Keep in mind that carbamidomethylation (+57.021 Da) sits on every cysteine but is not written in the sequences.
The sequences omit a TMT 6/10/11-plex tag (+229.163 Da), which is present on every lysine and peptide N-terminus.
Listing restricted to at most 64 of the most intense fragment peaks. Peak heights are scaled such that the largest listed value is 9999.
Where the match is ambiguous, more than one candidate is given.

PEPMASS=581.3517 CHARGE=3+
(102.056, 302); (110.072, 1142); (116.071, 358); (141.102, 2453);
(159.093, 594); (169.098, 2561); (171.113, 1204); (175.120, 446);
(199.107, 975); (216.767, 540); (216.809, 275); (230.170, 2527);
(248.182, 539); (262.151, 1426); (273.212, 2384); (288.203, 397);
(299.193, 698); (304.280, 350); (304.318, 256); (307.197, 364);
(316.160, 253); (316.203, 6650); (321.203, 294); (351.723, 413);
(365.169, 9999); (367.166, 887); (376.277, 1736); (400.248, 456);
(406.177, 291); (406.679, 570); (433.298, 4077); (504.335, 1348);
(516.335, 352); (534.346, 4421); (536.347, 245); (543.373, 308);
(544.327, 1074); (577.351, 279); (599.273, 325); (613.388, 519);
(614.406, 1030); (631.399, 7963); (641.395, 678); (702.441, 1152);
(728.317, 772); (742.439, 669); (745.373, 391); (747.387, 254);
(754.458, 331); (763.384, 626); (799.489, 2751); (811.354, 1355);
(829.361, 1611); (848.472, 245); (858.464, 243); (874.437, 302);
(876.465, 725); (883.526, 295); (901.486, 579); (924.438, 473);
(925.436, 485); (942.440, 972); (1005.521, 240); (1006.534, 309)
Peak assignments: 110.072: imm(H), 159.093: imm(W), 230.170: cleaved tag, 321.203: y3++, 376.277: y1, 504.335: y2, 543.373: b3, 614.406: b4, 641.395: y3, 742.439: y4, 883.526: b6-H2O
Top hit: SILAWTVTHQK
Probability: 90%
Elemental formula: C75[13C]8H134N18[15N]2O20
Observed mass: 1741.033 Da
Order taken from the database: S1-L3, W5-V7

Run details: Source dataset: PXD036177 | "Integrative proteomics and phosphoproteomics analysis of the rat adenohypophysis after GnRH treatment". The sample was prepared from Rattus norvegicus. Experimental condition: material: adenohypophysis; multiplexed conditions: negative control and GnRH (gonadorelin) treated. Peptides were produced with trypsin as the protease. MS/MS on Q Exactive HF, fragmentation by HCD.